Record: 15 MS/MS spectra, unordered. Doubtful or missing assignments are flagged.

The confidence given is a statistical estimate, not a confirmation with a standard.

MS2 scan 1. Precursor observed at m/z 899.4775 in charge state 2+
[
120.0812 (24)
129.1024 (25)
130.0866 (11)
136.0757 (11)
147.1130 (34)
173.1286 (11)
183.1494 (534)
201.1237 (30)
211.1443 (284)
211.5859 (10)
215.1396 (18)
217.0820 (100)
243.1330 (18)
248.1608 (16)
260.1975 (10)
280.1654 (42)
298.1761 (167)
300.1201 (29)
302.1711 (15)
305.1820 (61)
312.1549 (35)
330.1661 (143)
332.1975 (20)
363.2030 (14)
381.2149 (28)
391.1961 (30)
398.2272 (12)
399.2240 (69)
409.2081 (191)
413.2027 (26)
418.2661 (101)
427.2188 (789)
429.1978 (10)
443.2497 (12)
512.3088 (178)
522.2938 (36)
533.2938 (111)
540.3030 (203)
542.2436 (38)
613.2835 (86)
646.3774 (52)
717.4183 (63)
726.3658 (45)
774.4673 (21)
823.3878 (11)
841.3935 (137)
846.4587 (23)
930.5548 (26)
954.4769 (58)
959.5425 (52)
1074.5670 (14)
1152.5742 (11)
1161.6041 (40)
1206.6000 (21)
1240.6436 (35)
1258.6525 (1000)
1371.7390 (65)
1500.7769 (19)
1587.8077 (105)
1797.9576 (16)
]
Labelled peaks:
147.11 y1 +K
248.16 y2 +T
305.18 y3 +G
418.27 y4 +I
533.29 y5 +D
646.38 y6 +I
717.42 y7 +A
846.46 y8 +E
959.54 y9 +L
1074.57 y10 +D
1161.60 y11 +S
1258.65 y12 +P
1371.74 y13 +I
1500.78 y14 +E
1587.81 y15 +S
211.14 b2 +PI
298.18 b3 +S
427.22 b4 +E
540.30 b5 +I
1152.57 b11
129.10 y1-H2O
130.09 y1-NH3
1240.64 y12-H2O
280.17 b3-H2O
409.21 b4-H2O
522.29 b5-H2O
183.15 a2
399.22 a4
512.31 a5
1797.96 precursor
173.13 int. IS-CO
201.12 int. IS
215.14 int. EI-CO
217.08 int. SE
243.13 int. EI
300.12 int. PSD
312.15 int. ISE-H2O
330.17 int. ISE
413.20 int. IPSD
429.20 int. DLEA
443.25 int. ISEI
542.24 int. PSDLE
613.28 int. PSDLEA
Plausible peptides:
- PISEIPSDLEAIDIGTK (0.99)
Molecular formula: C79H132N18O29
Theoretical neutral mass: 1796.9408 Da
Error: -0.2 ppm
Peptide ends: one end was not made by the enzyme
Order taken from the database: P1-I2

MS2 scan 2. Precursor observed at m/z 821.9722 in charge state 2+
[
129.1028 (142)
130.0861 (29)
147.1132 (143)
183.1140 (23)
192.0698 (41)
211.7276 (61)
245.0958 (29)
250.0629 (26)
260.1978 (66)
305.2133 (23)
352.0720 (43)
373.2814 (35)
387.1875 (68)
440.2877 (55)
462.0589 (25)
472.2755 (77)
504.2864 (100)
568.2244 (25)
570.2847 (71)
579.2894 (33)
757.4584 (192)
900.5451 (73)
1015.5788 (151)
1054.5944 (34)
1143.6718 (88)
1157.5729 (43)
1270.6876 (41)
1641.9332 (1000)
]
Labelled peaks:
147.11 y1 +K
260.20 y2 +I
373.28 y3 +L
900.55 y9
1015.58 y10 +N[+0.9840]
1143.67 y11 +K
387.19 b4
1157.57 b12
579.29 b12^2
129.10 y1-H2O
130.09 y1-NH3
183.11 b2-H2O
570.28 b12-H2O^2
Plausible peptides:
- LSEGIKN[+0.9840]GVGNSILIK (0.98)
Molecular formula: C72H127N19O24
Theoretical neutral mass: 1641.9301 Da
Error: -0.2 ppm
Order taken from the database: L1-G4, G8-S12

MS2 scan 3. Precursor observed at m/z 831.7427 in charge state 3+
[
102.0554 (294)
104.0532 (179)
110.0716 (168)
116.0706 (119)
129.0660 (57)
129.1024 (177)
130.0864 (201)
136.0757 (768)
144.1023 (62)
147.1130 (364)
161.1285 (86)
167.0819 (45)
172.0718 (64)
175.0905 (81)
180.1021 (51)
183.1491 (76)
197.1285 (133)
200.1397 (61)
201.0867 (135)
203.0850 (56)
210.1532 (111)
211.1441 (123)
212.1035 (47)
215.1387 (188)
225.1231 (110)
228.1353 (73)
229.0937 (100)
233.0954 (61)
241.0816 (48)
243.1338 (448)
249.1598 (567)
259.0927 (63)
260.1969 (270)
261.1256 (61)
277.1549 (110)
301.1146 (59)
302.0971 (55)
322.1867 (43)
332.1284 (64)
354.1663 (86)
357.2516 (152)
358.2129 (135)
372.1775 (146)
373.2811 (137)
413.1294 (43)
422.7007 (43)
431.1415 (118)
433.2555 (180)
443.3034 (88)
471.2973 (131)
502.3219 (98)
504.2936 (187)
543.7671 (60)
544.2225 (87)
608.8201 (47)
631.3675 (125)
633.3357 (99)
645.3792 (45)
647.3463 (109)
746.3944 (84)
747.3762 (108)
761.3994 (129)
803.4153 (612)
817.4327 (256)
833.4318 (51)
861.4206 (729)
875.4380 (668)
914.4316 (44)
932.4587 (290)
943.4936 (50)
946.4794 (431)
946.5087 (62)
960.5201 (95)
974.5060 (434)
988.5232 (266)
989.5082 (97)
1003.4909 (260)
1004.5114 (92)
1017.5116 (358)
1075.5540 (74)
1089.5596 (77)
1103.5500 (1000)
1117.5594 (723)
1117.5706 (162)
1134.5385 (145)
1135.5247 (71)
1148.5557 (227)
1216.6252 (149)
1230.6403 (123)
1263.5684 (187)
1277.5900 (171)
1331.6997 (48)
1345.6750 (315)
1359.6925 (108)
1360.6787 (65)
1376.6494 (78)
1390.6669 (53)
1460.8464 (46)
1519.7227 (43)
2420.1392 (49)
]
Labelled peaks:
147.11 y1 +K
260.20 y2 +L
373.28 y3 +L
502.32 y4 +E
631.37 y5 +E
746.39 y6 +D
803.42 y7 +G
932.46 y8 +E
1003.49 y9 +A
1134.54 y10 +M
1277.59 y11 +E[+14.0157]
1390.67 y12 +I
1519.72 y13 +E
433.26 b3 +RYL
504.29 b4 +A
633.34 b5 +E
747.38 b6 +N
861.42 b7 +N
974.51 b8 +I
1103.55 b9 +E
1216.63 b10 +I
608.82 b10^2
1359.69 b11 +E[+14.0157]
129.10 y1-H2O
130.09 y1-NH3
422.70 b7-NH3^2
543.77 b9-NH3^2
833.43 a7
946.51 a8
1075.55 a9
1331.70 a11
175.09 int. MA-CO
200.14 int. NI-CO
201.09 int. AE
203.09 int. MA
215.14 int. IE-CO
225.12 int. IE-H2O
228.14 int. NI
229.09 int. NN
241.08 int. EE-H2O
243.13 int. IE
249.16 int. YL-CO
259.09 int. EE
277.15 int. YL
302.10 int. EGD
332.13 int. MAE
354.17 int. EEL-H2O
372.18 int. EEL
431.14 int. EGDE
102.06 immonium E
104.05 immonium M
136.08 immonium Y
Plausible peptides:
- RYLAENNIEIE[+14.0157]MAEGDEELLK (0.55)
- RYLAENNIEIEMAE[+14.0157]GDEELLK (0.25)
Positional isomers that this scan does not fully resolve.

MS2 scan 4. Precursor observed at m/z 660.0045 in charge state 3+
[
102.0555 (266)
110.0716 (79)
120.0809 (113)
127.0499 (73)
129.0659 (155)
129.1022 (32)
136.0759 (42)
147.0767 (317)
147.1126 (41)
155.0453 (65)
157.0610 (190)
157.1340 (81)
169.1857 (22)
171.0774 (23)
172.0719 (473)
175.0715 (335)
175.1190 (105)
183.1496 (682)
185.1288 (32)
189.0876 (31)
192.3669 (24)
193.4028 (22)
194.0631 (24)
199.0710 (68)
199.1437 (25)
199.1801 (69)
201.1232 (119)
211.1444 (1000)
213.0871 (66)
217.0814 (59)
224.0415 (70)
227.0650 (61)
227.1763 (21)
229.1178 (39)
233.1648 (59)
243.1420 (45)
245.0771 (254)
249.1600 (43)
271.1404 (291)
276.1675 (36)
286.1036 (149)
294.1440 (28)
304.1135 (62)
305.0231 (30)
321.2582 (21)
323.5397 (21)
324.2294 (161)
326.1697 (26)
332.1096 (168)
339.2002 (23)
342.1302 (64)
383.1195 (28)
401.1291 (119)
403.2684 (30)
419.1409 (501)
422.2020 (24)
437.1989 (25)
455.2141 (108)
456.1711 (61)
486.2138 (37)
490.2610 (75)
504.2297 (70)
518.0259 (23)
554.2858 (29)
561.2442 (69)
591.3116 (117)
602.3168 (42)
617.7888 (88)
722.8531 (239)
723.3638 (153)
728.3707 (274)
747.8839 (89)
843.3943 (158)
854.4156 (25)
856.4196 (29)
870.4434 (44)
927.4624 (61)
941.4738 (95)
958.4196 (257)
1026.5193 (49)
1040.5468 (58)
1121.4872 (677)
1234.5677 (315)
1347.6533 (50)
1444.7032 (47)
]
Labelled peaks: none made
Plausible peptides: unknown

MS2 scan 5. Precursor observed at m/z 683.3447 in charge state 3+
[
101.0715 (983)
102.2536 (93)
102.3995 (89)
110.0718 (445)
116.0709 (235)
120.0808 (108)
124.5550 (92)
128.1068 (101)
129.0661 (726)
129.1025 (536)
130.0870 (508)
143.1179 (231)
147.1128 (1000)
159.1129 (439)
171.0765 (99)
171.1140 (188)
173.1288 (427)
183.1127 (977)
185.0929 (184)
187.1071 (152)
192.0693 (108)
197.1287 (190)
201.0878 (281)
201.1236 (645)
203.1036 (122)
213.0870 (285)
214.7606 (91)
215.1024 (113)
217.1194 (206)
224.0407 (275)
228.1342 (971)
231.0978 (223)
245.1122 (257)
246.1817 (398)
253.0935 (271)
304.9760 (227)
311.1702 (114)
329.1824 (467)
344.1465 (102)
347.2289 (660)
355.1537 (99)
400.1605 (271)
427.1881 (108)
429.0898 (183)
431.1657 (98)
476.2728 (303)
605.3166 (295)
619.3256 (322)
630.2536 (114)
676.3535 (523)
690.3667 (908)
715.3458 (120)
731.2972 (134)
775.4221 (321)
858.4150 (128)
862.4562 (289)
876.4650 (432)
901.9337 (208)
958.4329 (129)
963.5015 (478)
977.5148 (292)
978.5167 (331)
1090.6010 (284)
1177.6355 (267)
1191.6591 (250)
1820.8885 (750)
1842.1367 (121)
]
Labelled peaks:
147.11 y1 +K
246.18 y2 +V
347.23 y3 +T
476.27 y4 +E
619.33 y5 +E[+14.0157]
690.37 y6 +A
876.47 y8 +SV
977.51 y9 +T
1090.60 y10 +L
1191.66 y11 +T
1820.89 y16
129.07 b2 +GA
228.13 b3 +V
329.18 b4 +T
958.43 b9
715.35 b14^2
901.93 b17^2 +E[+14.0157]ET
129.10 y1-H2O
130.09 y1-NH3
311.17 b4-H2O
101.07 a2
143.12 int. AV-CO
159.11 int. SV-CO
171.11 int. AV
173.13 int. VT-CO
183.11 int. VT-H2O
187.11 int. SV
201.12 int. VT
203.10 int. TE-CO
213.09 int. TE-H2O
215.10 int. AE[+14.0157]
231.10 int. TE
253.09 int. DH
344.15 int. AE[+14.0157]E
400.16 int. FDH
110.07 immonium H
120.08 immonium F
978.52 y9 M+1
Plausible peptides:
- GAVTEFDHTLTSVAE[+14.0157]ETVK (0.45)
- GAVTE[+14.0157]FDHTLTSVAEETVK (0.10)
- GAVTEFD[+14.0157]HTLTSVAEETVK (0.05)
Positional isomers that this scan does not fully resolve.

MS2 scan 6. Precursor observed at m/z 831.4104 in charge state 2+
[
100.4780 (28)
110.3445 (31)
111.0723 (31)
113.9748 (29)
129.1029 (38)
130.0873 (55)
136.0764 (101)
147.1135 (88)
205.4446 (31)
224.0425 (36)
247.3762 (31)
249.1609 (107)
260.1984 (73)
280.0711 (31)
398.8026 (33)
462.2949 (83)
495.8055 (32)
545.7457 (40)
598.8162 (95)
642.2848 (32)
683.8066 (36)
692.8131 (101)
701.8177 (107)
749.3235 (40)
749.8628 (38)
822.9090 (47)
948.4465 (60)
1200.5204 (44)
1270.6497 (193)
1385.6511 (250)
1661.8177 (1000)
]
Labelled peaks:
147.11 y1 +K
260.20 y2 +I
462.29 y4 +TT
1270.65 y11
948.45 b8
701.82 b12^2
129.10 y1-H2O
130.09 y1-NH3
642.28 b11-H2O^2
692.81 b12-H2O^2
249.16 a2
1661.82 precursor
136.08 immonium Y
Plausible peptides:
- YLN[+0.9840]GERVDHDTTIK (0.90)
Molecular formula: C71H112N20O26
Theoretical neutral mass: 1660.8057 Da
Error: +0.4 ppm
Order taken from the database: Y1-N3, G4-D8, H9-D10

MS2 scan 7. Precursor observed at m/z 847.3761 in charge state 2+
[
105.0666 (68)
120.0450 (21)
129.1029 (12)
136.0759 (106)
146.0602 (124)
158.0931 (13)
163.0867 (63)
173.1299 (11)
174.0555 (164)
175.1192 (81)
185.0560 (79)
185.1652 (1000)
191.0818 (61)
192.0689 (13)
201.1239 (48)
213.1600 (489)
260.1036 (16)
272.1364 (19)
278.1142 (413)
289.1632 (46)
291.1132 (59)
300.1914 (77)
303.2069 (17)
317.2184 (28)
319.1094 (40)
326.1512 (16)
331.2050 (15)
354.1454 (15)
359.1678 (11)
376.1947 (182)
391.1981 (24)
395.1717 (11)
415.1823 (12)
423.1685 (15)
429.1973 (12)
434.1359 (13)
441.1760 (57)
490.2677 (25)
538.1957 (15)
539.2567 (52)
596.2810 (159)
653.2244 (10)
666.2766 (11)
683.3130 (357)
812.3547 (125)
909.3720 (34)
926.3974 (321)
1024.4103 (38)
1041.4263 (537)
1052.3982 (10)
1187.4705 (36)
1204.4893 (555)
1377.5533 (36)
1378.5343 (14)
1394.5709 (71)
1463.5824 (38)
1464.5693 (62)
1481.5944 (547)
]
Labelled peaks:
175.12 y1 +R
289.16 y2 +N
376.19 y3 +S
539.26 y4 +Y
596.28 y5 +G
683.31 y6 +S
812.35 y7 +E
926.40 y8 +N
1041.43 y9 +D
1204.49 y10 +Y
1394.57 y11 +W[+3.9949]
1481.59 y12 +S
213.16 b2 +VI
300.19 b3 +S
490.27 b4 +W[+3.9949]
158.09 y1-NH3
272.14 y2-NH3
359.17 y3-NH3
909.37 y8-NH3
1187.47 y10-NH3
1463.58 y12-H2O
1464.57 y12-NH3
185.17 a2
173.13 int. IS-CO
201.12 int. IS
260.10 int. SW[+3.9949]-H2O
278.11 int. SW[+3.9949]
326.15 int. W[+3.9949]Y-CO
354.15 int. W[+3.9949]Y
391.20 int. ISW[+3.9949]
423.17 int. SW[+3.9949]Y-H2O
441.18 int. SW[+3.9949]Y
136.08 immonium Y
Plausible peptides:
- VISW[+3.9949]YDNESGYSNR (0.90)
Molecular formula: C73H104N20O27
Theoretical neutral mass: 1692.7380 Da
Error: -0.2 ppm
Order taken from the database: V1-I2

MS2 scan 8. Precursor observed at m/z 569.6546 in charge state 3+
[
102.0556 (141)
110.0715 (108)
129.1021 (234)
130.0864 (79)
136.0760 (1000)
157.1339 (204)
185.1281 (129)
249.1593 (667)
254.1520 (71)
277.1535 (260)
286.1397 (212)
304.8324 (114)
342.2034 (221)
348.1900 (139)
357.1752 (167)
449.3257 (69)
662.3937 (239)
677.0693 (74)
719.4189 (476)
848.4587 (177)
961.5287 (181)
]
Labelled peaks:
662.39 y6
719.42 y7 +G
848.46 y8 +E
277.15 b2 +IY
348.19 b3 +A
129.10 y1-H2O
130.09 y1-NH3
249.16 a2
157.13 int. AI-CO
185.13 int. AI
286.14 int. IGD
342.20 int. DII
357.18 int. AIGD
102.06 immonium E
110.07 immonium H
136.08 immonium Y
Plausible peptides:
- IYAIGDIIEGPPLAHK (0.90)
Molecular formula: C80H127N19O22
Theoretical neutral mass: 1705.9403 Da
Error: +1.0 ppm
Peptide ends: one end was not made by the enzyme
Order taken from the database: I1-Y2, I4-I8, P11-K16

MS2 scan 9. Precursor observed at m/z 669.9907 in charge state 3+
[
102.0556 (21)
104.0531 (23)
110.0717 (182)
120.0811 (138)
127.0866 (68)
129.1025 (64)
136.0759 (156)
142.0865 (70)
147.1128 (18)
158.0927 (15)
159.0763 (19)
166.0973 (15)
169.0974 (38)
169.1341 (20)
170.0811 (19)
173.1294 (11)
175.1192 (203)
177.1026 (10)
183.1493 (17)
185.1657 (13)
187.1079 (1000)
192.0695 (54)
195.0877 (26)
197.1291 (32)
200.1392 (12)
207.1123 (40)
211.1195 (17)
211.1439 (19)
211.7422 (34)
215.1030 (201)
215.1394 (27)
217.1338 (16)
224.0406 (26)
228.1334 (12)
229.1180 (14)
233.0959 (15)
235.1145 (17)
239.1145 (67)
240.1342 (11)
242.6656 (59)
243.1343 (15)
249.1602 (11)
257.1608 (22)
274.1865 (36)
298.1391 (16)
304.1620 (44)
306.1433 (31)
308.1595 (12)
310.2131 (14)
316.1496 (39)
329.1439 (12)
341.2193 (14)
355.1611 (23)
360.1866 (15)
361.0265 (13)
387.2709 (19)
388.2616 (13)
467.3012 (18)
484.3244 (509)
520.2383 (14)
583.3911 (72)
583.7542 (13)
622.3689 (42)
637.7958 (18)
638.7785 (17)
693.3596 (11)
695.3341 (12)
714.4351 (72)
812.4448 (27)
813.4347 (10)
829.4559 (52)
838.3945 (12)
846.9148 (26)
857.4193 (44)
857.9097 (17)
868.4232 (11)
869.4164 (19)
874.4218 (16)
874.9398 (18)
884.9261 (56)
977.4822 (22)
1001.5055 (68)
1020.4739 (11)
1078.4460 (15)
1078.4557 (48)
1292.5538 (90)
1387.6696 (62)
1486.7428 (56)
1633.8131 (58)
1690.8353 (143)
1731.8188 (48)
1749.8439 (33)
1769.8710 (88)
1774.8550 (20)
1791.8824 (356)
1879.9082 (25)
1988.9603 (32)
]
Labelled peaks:
175.12 y1 +R
274.19 y2 +V
387.27 y3 +L
484.32 y4 +P
242.67 y4^2
583.39 y5 +V
714.44 y6 +M
829.46 y7 +D
638.78 y12^2
695.33 y13^2 +L
846.91 y16^2 +GFV
215.10 b2 +DV
316.15 b3 +T
520.24 b5 +GF
158.09 y1-NH3
257.16 y2-NH3
467.30 y4-NH3
812.44 y7-NH3
838.39 y16-NH3^2
298.14 b3-H2O
355.16 b4-H2O
187.11 a2
159.08 int. TG
169.13 int. VP-CO
183.15 int. PL-CO
195.09 int. GH
197.13 int. VP
211.14 int. PL
228.13 int. LGG
306.14 int. TGF
310.21 int. VPL
104.05 immonium M
110.07 immonium H
120.08 immonium F
Plausible peptides:
- DVTGFVLGGHGDDMVPLVR plus an aluminium ion in place of three protons (+23.958 Da), site not determined (0.90)

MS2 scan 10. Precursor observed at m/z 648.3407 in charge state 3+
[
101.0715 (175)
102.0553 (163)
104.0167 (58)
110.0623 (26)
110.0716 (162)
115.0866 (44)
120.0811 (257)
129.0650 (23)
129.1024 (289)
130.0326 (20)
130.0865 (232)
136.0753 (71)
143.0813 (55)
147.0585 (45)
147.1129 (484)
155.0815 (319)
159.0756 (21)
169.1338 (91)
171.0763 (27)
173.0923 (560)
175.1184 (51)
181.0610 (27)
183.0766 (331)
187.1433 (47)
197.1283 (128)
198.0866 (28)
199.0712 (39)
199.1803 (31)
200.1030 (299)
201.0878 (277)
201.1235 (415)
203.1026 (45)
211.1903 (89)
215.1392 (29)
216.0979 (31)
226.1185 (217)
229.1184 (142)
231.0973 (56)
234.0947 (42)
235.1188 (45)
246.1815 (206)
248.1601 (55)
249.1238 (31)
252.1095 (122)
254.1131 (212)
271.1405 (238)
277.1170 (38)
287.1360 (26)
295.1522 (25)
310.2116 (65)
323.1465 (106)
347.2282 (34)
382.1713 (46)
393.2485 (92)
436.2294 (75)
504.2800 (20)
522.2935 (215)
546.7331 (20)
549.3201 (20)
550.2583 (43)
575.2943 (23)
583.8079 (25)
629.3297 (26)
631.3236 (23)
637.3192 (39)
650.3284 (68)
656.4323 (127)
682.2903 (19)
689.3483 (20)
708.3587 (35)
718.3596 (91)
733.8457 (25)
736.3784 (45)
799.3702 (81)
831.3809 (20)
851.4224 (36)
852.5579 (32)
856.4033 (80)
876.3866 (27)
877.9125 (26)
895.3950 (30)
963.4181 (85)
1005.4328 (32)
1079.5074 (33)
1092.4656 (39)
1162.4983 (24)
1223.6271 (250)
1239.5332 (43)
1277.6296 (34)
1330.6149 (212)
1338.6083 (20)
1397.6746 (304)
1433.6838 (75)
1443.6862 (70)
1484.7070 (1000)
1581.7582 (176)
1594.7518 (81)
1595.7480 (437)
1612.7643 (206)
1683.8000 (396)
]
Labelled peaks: none made
Plausible peptides: not identified

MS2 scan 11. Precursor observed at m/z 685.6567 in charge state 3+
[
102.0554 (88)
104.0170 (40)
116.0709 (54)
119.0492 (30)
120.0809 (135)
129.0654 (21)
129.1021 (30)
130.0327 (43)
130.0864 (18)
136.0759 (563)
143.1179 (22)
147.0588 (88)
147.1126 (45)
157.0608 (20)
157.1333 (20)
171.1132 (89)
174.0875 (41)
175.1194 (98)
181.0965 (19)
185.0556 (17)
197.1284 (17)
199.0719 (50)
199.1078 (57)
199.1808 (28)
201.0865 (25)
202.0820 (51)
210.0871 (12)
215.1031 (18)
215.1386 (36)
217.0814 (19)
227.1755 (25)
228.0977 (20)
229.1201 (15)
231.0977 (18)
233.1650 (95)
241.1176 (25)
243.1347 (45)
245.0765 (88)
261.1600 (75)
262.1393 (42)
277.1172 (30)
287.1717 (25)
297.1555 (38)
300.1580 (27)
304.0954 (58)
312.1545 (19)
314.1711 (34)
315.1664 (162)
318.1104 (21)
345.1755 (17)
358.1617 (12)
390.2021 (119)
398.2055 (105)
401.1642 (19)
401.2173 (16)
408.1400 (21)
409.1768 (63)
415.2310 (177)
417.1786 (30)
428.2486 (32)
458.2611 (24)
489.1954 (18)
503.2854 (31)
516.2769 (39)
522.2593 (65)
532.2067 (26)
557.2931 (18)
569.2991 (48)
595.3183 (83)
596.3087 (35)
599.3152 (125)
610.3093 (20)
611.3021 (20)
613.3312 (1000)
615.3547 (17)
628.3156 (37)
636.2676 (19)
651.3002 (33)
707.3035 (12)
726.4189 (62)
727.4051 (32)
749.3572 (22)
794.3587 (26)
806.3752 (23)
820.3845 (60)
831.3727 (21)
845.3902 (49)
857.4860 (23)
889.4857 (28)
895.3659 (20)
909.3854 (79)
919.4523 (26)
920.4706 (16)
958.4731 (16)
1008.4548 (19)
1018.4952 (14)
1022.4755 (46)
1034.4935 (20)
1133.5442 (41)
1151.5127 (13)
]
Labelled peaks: none made
Plausible peptides: no reliable match

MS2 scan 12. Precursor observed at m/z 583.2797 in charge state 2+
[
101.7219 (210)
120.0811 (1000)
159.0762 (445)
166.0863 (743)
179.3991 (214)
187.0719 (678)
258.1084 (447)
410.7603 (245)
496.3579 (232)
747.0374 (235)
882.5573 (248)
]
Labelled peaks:
166.09 y1 +F
187.07 b2 +DA
258.11 b3 +A
159.08 a2
120.08 immonium F
Plausible peptides:
- DAAVSEWQLF (0.70)

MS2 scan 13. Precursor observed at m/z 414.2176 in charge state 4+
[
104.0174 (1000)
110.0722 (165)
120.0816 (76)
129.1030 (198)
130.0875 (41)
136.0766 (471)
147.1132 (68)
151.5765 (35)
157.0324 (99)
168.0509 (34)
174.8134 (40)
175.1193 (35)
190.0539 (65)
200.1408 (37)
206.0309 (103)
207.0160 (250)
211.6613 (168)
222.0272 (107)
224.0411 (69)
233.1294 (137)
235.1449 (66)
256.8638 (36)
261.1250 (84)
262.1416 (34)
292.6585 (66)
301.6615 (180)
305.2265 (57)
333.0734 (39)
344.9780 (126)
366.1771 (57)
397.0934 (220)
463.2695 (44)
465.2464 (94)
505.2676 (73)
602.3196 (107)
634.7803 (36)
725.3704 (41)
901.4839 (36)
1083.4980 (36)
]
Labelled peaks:
147.11 y1 +K
262.14 y2 +D
505.27 y4 +DK
602.32 y5 +P
301.66 y5^2
465.25 y8^2 +IVD
261.13 b2 +PY
725.37 b6
129.10 y1-H2O
130.09 y1-NH3
292.66 y5-H2O^2
233.13 a2
366.18 int. IDH
110.07 immonium H
136.08 immonium Y
Plausible peptides:
- PYVIDHIVDPDKDK (0.90)
Molecular formula: C75H116N18O24
Theoretical neutral mass: 1652.8410 Da
Error: +0.2 ppm
Order taken from the database: P1-Y2, V3-H6, I7-D9, D11-K12

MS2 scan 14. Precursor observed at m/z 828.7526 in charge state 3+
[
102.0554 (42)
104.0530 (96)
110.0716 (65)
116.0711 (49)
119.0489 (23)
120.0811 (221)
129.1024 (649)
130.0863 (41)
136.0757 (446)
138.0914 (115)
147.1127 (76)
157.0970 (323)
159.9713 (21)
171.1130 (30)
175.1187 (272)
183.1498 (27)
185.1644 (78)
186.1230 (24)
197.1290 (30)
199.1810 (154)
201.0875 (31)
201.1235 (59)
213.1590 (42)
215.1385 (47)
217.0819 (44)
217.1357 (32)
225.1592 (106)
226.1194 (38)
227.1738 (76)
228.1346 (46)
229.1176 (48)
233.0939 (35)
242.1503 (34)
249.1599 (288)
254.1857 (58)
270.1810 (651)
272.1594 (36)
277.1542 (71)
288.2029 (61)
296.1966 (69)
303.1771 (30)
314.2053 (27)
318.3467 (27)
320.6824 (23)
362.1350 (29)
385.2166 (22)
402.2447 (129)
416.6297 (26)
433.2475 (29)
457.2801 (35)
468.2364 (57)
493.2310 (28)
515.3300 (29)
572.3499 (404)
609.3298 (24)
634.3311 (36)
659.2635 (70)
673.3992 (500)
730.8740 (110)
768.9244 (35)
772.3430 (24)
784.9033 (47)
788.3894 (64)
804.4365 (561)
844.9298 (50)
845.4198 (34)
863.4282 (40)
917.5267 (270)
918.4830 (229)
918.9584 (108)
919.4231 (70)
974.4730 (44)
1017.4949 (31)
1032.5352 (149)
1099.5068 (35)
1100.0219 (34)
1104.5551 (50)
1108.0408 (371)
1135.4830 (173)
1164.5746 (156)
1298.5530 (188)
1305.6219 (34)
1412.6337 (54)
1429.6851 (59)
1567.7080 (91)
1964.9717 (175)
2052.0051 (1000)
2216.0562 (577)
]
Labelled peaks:
175.12 y1 +R
303.18 y2 +Q
402.24 y3 +V
515.33 y4 +I
572.35 y5 +G
673.40 y6 +T
804.44 y7 +M
917.53 y8 +I
1032.54 y9 +D
730.87 y12^2 +RE[+14.0157]E
788.39 y13^2 +D
844.93 y14^2 +I
918.48 y15^2 +F
1964.97 y16 +E
2052.01 y17 +S
1108.04 y18^2 +Y
1164.57 y19^2 +I
157.10 b2 +GV
270.18 b3 +I
433.25 b4 +Y
1567.71 b13
385.22 y3-NH3
974.47 y16-NH3^2
1017.49 y17-H2O^2
1099.51 y18-NH3^2
129.10 a2
171.11 int. GI
185.16 int. VI-CO
201.12 int. ID-CO
213.16 int. VI
217.08 int. SE
228.13 int. VQ
229.12 int. ID
233.09 int. MT
249.16 int. IY-CO
272.16 int. TGI
277.15 int. IY
493.23 int. IYSE
102.06 immonium E
104.05 immonium M
120.08 immonium F
136.08 immonium Y
Plausible peptides:
- GVIYSEFIDRE[+14.0157]EDIMTGIVQR (0.30)
- GVIYSEFIDREE[+14.0157]DIMTGIVQR (0.30)
- GVIYSEFIDR[+14.0157]EEDIMTGIVQR (0.25)
Positional isomers that this scan does not fully resolve.

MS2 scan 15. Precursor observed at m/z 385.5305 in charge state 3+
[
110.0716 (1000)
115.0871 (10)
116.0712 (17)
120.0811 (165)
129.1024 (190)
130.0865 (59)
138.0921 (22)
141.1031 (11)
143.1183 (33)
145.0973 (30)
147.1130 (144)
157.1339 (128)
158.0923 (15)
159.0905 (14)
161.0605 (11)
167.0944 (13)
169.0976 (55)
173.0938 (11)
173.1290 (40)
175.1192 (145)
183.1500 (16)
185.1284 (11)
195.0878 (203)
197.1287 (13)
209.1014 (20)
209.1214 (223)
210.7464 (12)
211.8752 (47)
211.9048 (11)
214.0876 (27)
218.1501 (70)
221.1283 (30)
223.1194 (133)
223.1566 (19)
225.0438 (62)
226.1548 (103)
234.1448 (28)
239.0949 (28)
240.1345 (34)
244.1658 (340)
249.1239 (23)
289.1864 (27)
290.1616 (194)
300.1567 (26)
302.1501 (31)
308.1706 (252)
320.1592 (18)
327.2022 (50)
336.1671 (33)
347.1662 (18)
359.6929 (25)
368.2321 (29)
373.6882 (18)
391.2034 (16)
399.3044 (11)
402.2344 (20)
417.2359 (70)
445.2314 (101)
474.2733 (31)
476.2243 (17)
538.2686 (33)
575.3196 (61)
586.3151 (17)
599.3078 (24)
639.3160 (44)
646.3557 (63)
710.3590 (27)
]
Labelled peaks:
147.11 y1 +K
244.17 y2 +P
391.20 y3 +M[+15.9949]
538.27 y4 +F
639.32 y5 +T
320.16 y5^2
710.36 y6 +A
195.09 b2 +HG
308.17 b3 +L
445.23 b4 +H
223.12 b4^2
129.10 y1-H2O
130.09 y1-NH3
226.15 y2-H2O
327.20 y3-CH4SO
474.27 y4-CH4SO
575.32 y5-CH4SO
646.36 y6-CH4SO
347.17 y6-NH3^2
290.16 b3-H2O
599.31 b6-H2O
300.16 b6-H2O^2
373.69 b7-H2O^2
167.09 a2
417.24 a4
145.10 int. AT-CO
173.09 int. AT
209.10 int. HA
221.13 int. TF-CO
249.12 int. TF
110.07 immonium H
120.08 immonium F
Plausible peptides:
- HGLHATFM[+15.9949]PK (0.99)
Molecular formula: C52H79N15O13S
Theoretical neutral mass: 1153.5702 Da
Error: -0.5 ppm
Order taken from the database: H1-G2

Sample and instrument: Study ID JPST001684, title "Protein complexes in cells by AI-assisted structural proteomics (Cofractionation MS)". This one is from Bacillus subtilis subsp. subtilis str. 168. Digestion of the proteins employed trypsin. The data come from Q Exactive.